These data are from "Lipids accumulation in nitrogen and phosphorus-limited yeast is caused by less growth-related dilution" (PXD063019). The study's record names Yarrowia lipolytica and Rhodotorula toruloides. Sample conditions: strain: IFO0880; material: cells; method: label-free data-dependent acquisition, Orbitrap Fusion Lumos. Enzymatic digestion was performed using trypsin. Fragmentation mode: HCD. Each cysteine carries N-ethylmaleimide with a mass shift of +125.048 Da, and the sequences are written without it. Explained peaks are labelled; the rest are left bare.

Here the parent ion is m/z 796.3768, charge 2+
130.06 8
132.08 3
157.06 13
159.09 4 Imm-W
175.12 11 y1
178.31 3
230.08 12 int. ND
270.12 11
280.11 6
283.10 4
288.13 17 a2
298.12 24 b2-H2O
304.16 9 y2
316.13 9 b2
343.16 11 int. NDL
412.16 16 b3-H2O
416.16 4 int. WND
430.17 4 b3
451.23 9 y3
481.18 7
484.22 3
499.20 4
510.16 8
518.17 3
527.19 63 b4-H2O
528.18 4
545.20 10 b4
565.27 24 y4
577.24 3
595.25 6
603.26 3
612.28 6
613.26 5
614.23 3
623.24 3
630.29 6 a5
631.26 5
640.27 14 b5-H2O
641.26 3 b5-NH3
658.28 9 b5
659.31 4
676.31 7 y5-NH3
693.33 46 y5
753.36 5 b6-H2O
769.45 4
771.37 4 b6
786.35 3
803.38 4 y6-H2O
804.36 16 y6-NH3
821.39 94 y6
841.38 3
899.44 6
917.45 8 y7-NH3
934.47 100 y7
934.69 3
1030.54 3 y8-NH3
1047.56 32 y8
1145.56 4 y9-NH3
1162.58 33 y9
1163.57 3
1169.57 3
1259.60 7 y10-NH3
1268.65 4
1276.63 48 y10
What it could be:
1. EWNDLLQQNFER (high)
Theoretical neutral mass: 1590.7427 Da
Precursor mass error: -2.3 ppm
Share of listed intensity explained: 83%
Cleavages seen: 10 of 11
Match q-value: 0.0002
Precursor neutral mass: 1590.739 Da
Residues the ladder does not order: E1-W2